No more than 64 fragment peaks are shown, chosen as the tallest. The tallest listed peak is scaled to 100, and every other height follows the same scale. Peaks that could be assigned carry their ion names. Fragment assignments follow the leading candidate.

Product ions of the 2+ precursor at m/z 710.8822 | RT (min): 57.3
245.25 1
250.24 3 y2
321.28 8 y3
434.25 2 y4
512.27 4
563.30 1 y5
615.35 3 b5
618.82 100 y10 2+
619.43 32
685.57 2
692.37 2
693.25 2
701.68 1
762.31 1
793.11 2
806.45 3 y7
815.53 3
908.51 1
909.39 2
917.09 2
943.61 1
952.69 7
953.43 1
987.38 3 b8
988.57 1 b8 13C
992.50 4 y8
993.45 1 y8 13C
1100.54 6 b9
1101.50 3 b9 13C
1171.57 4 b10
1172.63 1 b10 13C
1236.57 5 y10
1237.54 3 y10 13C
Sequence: ALPFWNEEIAPK(+6.02), 0.99
Elemental formula: C62[13C]6H99N15O18; Calculated mass: 1419.7494 Da; Backbone bonds with an ion: 7 of 11; Source protein: Phosphoglycerate mutase 2 (Pgam2, O70250); Protein positions: 163-174; Protein's organism: Mus musculus

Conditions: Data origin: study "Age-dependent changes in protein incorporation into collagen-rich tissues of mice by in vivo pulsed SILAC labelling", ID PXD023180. Source organism: Mus musculus. Male mice were fed a heavy-lysine SILAC diet for 3-week pulses at different ages (weaning to 7 weeks, with or without a 3-week light chase; 12–15 weeks; 42–45 weeks). The study measured new protein incorporation into cartilage, bone, skin and plasma to follow proteome turnover during skeletal growth and ageing. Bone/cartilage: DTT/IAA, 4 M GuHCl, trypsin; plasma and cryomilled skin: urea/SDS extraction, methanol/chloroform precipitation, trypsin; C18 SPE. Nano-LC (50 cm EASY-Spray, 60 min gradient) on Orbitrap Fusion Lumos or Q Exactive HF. Sample details: treatment: pulsed SILAC heavy lysine diet. Peptides were produced with trypsin as the protease. The experiment used CID for fragmentation. MS2 resolution: low (0.5 m/z tolerance).